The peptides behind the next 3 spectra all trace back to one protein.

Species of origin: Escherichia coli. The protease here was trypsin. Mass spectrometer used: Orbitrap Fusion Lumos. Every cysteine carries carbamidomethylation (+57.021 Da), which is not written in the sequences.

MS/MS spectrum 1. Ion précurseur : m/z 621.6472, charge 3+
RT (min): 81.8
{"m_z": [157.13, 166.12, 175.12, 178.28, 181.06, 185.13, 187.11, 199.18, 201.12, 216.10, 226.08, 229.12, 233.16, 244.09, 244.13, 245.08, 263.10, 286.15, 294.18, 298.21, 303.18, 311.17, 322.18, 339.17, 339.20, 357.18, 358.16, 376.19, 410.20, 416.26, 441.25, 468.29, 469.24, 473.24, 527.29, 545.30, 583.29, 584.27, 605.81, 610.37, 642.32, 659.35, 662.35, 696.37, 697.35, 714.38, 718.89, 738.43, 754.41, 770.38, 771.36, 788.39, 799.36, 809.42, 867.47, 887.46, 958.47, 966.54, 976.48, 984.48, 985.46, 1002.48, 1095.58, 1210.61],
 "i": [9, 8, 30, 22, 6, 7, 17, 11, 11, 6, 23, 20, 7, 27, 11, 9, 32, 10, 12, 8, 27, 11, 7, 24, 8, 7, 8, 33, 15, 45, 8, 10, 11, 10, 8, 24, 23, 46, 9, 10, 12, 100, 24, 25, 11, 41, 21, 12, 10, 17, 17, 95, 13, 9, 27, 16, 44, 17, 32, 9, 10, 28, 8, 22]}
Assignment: QPIFDLFDVENEIQR (99%)
Peak annotations: y1 = 175.12, internal-DL-CO = 201.12, internal-EN-CO = 216.10, internal-EN-H2O = 226.08, internal-DL = 229.12, internal-EN = 244.09, internal-FD = 263.10, y2-NH3 = 286.15, y2 = 303.18, b3-NH3 = 322.18, internal-NEI-H2O = 339.17, b3 = 339.20, internal-NEI = 357.18, internal-IFD = 376.19, y3 = 416.26, b4-NH3 = 469.24, internal-PIFD = 473.24, y4-H2O = 527.29, y4 = 545.30, b5-H2O = 583.29, b5-NH3 = 584.27, y5-NH3 = 642.32, y5 = 659.35, b6-H2O = 696.37, b6-NH3 = 697.35, b6 = 714.38, y6-H2O = 770.38, y6-NH3 = 771.36, y6 = 788.39, y7 = 887.46, b8-H2O = 958.47, b8 = 976.48, y8-H2O = 984.48, y8-NH3 = 985.46, y8 = 1002.48

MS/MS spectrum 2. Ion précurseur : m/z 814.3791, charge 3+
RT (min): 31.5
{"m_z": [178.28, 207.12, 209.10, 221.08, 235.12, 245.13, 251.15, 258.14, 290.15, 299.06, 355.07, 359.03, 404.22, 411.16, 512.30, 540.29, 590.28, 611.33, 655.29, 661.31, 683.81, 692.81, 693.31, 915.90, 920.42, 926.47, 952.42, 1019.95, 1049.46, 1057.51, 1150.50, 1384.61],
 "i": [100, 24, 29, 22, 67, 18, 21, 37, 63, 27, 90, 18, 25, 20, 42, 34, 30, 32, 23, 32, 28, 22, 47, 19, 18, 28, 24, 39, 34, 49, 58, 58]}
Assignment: AAFLHASDIMPHTECVAGEEQK (99%)
Peak annotations: internal-PH-CO = 207.12, internal-HA = 209.10, internal-PH = 235.12, internal-LH = 251.15, y2-NH3 = 258.14, b3 = 290.15, internal-HASD = 411.16, a5 = 512.30, b5 = 540.29, y5 = 590.28, b6 = 611.33, y6 = 661.31, y12-H2O^2+ = 683.81, y12^2+ = 692.81, y16^2+ = 915.90, y8 = 920.42, b9 = 926.47, y18^2+ = 1019.95, y9 = 1049.46, b10 = 1057.51, y10 = 1150.50, y12 = 1384.61

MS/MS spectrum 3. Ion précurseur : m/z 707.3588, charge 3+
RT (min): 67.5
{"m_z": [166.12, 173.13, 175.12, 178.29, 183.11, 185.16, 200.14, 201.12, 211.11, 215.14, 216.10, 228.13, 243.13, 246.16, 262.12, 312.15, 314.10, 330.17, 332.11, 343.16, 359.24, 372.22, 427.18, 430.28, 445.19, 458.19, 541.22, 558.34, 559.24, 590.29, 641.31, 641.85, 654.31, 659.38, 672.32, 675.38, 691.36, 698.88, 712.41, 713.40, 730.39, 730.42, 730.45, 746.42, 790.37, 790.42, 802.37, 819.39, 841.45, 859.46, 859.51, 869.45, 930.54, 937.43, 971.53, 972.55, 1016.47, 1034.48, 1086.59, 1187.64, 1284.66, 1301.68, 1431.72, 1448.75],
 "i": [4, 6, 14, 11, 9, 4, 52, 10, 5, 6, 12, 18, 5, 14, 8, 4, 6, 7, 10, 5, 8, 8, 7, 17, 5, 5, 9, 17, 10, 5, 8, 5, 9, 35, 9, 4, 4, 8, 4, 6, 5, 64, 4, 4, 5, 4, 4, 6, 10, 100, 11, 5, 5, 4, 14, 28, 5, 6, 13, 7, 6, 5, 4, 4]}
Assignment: NLDDTIFNTNIEATQAIAR (99%)
Peak annotations: y1 = 175.12, a2 = 200.14, b2-NH3 = 211.11, internal-TI = 215.14, internal-NT = 216.10, b2 = 228.13, internal-IE = 243.13, y2 = 246.16, internal-FN = 262.12, internal-DTI-H2O = 312.15, internal-DDT-H2O = 314.10, internal-DTI = 330.17, internal-DDT = 332.11, b3 = 343.16, y3 = 359.24, y4 = 430.28, internal-LDDT = 445.19, b4 = 458.19, b5-H2O = 541.22, y5 = 558.34, b5 = 559.24, b6-H2O = 654.31, y6 = 659.38, b6 = 672.32, y7-H2O = 712.41, y7-NH3 = 713.40, y7 = 730.42, b7-NH3 = 802.37, b7 = 819.39, y8-H2O = 841.45, y8 = 859.46, y9 = 972.55, b9-H2O = 1016.47, b9 = 1034.48, y10 = 1086.59, y11 = 1187.64, y12-NH3 = 1284.66, y12 = 1301.68, y13-NH3 = 1431.72, y13 = 1448.75

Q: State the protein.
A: Ribonuclease G (rng, P0A9J2).

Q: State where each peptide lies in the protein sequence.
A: AAFLHASDIMPHTECVAGEEQK (65-86), QPIFDLFDVENEIQR (264-278), NLDDTIFNTNIEATQAIAR (315-333).

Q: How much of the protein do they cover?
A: Residues covered: 56; residues in the protein: 489; coverage: 11%.